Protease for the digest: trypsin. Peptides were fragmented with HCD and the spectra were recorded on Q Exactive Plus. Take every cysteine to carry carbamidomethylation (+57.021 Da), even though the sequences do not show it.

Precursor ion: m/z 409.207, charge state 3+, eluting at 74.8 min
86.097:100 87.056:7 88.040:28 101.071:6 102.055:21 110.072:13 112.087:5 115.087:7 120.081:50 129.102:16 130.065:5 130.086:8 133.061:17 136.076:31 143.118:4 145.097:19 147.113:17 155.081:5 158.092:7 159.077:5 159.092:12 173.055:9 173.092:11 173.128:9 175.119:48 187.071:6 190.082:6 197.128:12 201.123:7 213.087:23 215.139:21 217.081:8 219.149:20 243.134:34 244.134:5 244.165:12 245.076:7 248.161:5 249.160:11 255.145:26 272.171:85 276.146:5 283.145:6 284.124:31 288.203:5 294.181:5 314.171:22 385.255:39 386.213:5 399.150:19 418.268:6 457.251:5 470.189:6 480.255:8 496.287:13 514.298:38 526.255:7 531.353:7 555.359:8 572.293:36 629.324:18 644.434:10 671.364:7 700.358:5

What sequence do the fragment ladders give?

A precursor at m/z 409.207 with charge 3+ means a neutral mass of 1224.599 Da.

Here is the y series, read from the C-terminus and starting from water plus a proton (19.018):
y1 175.119: +156.101 = R
y2 272.171: +97.052 = P
y3 385.255: +113.084 = L/I
y4 514.298: +129.043 = E
y5 629.324: +115.026 = D
y6 700.358: +71.034 = A
Beyond the last y ion, up to the whole peptide (MH+): 525.25 = residues not identified by this step

b series | from N-terminus | start H+ (1.007):
b2 243.134: +242.127 = a gap (could be E + L/I, or K + N, in either order)
b3 314.171: +71.037 = A
b5 526.255: +212.084 = a gap (could be D + P, in either order)

Reading, N- to C-terminus: {242.127}A{212.084}ADELPR (unresolved stretches are given as masses). Mass does not tell L from I, so L stands for either.

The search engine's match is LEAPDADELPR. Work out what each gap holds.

Gap 242.127 -> LE (242.127)
Gap 212.084 -> PD (212.080)
Calculated mass 1224.599 Da; observed 1224.599 Da.

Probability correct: 99%
Assignments: 86.097 -> L/I immonium; 88.040 -> D immonium; 102.055 -> E immonium; 112.087 -> R-NH3 immonium; 158.092 -> y1-NH3; 159.077 -> int(DA-CO); 175.119 -> y1; 187.071 -> int(DA); 213.087 -> int(PD); 215.139 -> a2; 217.081 -> int(DE-CO); 243.134 -> b2; 245.076 -> int(DE); 255.145 -> y2-NH3; 272.171 -> y2; 284.124 -> int(APD); 314.171 -> b3; 385.255 -> y3; 399.150 -> int(PDAD); 496.287 -> y4-H2O; 514.298 -> y4; 526.255 -> b5; 629.324 -> y5; 700.358 -> y6